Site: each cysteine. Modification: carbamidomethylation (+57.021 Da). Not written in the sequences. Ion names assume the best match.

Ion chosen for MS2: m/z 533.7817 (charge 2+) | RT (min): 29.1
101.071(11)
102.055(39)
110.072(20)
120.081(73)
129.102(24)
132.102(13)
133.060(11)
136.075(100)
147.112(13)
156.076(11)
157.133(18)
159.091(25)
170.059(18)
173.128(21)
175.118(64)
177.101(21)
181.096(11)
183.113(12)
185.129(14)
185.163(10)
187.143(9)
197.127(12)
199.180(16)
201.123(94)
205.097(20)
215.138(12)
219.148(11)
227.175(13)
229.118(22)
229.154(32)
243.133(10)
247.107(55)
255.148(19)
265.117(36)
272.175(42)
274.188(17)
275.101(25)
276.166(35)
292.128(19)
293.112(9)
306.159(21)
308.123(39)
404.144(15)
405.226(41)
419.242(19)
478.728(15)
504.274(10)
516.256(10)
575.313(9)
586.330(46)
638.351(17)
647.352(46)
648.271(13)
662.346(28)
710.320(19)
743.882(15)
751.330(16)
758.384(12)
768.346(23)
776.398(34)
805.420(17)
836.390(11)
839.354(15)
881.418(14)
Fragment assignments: y1 +R (175.118) | y2 +T (276.166) | y4 +LD (504.274) | y5 +A (575.313) | y6 +S (662.346) | b2 +FG (205.097) | b3 +S (292.128) | a2 (177.101) | imm. F (120.081)
Possible identities: {"FGSLSALDTR": "90%"}
Modified residues: none
Backbone bonds with an ion: 7 of 9
Precursor neutral mass: 1065.549 Da

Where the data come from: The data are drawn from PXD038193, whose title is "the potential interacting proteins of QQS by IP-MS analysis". organism=Arabidopsis thaliana. The sample: material: anthers; time: flower stage 12-15; genotype: wild type; extract: anti-FLAG immunoprecipitation. The protease used was trypsin. Mass spectrometer LTQ, fragmentation HCD.